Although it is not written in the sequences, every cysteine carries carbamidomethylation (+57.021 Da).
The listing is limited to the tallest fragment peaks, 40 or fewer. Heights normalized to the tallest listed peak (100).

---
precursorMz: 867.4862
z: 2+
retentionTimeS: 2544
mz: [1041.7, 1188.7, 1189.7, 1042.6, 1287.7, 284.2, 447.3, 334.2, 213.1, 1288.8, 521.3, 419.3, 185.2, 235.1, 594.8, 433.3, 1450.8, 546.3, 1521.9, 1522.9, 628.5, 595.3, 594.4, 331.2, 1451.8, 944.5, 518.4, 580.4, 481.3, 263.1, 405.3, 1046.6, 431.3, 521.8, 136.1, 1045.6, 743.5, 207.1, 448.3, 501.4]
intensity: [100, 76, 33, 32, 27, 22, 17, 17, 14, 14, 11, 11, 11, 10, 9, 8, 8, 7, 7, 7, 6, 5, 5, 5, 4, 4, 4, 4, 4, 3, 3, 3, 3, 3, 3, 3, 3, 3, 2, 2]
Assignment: IVAYVFPNSDNLILR [confident]
Modified residues: none | Molecular formula: C81H128N20O22 | Calculated mass: 1732.9512 Da | Precursor error: +3.8 ppm | Backbone bonds with an ion: 8 of 14 | Protein match: Blue (type 1) copper domain-containing protein (Nmar_0004, A9A4Z5) | Neutral mass: 1732.958 Da
Ion assignments: 628.5 y5 | 743.5 y6 | 944.5 y8 | 1041.7 y9 | 521.3 y9^2 | 1188.7 y10 | 594.8 y10^2 | 1287.7 y11 | 1450.8 y12 | 1521.9 y13 | 213.1 b2 | 284.2 b3 | 447.3 b4 | 546.3 b5 | 185.2 a2 | 419.3 a4 | 518.4 a5 | 136.1 immonium Y | 448.3 b4 isotope | 1042.6 y9 isotope | 1189.7 y10 isotope | 1288.8 y11 isotope | 1451.8 y12 isotope | 1522.9 y13 isotope

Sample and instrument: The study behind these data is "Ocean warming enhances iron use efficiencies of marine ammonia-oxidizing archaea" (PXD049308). Sample source (organism): Nitrosopumilus maritimus SCM1. Conditions of this sample: strain: SCM1; material: whole cells; medium: trace metal clean medium with 1 mM ammonia. Enzyme used for proteolysis: trypsin. The spectra were recorded on Orbitrap Fusion. Expect fragment mass errors of up to 0.5 m/z.